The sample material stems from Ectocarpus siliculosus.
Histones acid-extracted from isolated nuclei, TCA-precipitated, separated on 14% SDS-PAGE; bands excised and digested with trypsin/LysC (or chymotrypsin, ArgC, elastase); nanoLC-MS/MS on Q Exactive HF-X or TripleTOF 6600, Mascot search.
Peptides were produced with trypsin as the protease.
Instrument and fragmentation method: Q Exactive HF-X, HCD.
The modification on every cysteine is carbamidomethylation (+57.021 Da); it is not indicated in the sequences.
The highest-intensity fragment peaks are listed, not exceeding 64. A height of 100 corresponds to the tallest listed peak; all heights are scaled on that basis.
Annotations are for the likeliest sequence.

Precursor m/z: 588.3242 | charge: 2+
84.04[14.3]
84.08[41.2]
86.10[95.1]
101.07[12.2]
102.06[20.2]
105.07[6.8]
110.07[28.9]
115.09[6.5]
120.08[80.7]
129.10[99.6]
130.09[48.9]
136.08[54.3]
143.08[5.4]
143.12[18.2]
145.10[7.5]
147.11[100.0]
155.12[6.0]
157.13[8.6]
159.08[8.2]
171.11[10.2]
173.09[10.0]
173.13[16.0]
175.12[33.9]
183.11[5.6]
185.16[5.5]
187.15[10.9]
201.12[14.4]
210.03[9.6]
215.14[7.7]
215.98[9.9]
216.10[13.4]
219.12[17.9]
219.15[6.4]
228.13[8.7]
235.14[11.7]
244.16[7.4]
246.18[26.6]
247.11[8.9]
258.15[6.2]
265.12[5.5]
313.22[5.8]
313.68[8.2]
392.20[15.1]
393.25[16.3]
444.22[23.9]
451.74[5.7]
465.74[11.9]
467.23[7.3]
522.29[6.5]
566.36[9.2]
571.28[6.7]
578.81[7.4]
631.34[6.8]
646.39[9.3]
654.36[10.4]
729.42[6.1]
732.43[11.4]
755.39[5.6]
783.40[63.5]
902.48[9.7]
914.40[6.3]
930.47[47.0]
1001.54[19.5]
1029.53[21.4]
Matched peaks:
  147.11 y1 +K
  246.18 y2 +V
  393.25 y3 +F
  522.29 y4 +E
  732.43 y6 +PI
  173.09 b2 +TA
  444.22 b4 +RD
  654.36 b6 +PI
  783.40 b7 +E
  392.20 b7²⁺
  930.47 b8 +F
  465.74 b8²⁺
  1029.53 b9 +V
  129.10 y1-H2O
  130.09 y1-NH3
  145.10 a2
  1001.54 a9
  84.04 imm(E-H2O)
  84.08 imm(K-NH3)
  86.10 imm(L/I)
  102.06 imm(E)
  120.08 imm(F)
Possible peptides:
  TARDPIEFVK [secure]
Mods: none
Formula: C53H86N14O16
Calculated monoisotopic mass: 1174.6346 Da
Error: -0.7 ppm
Share of listed intensity explained: 63%
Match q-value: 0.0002
Taxon: Ectocarpus siliculosus
Neutral mass: 1174.634 Da